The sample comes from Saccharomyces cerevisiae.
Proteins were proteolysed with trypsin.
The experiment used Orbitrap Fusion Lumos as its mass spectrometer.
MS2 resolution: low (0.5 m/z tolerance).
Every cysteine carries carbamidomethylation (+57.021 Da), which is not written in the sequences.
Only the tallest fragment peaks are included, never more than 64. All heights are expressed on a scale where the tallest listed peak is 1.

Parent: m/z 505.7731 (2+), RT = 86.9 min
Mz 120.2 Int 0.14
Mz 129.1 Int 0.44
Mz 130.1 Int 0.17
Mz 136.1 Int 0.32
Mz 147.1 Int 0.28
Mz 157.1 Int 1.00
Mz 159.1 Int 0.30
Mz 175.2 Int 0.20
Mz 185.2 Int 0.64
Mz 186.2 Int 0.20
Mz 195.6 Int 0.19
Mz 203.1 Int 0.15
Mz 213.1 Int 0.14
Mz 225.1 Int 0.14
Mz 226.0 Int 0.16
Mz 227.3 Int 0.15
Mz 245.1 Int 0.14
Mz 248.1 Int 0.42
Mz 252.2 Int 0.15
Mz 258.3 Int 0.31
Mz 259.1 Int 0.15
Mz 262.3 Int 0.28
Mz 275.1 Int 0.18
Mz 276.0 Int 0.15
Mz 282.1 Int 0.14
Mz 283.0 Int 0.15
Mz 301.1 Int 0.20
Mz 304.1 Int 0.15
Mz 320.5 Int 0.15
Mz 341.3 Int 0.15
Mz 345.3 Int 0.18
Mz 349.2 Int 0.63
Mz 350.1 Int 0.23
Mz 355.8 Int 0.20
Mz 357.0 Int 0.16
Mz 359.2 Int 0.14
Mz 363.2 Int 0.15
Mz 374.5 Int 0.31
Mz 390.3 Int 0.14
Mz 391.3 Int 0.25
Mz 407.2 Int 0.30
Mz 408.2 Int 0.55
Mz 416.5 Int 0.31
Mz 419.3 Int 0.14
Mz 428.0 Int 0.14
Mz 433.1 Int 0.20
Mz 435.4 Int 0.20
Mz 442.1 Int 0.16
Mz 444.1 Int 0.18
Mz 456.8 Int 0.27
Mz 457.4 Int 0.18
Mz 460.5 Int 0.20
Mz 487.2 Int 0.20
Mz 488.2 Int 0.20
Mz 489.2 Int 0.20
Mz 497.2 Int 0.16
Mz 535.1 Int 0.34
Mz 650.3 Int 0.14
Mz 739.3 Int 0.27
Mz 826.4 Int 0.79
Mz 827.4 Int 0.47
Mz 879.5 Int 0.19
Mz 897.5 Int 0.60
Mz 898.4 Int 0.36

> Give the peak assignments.
147.1 [y1 +K] | 248.1 [y2 +T] | 349.2 [y3 +T] | 535.1 [y4 +W] | 739.3 [y6 +GF] | 826.4 [y7 +S] | 897.5 [y8 +A] | 185.2 [b2 +IA] | 129.1 [y1-H2O] | 157.1 [a2] | 159.1 [immonium W] | 827.4 [y7 iso1] | 898.4 [y8 iso1]

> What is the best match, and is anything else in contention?
IASGFWTTK [99%]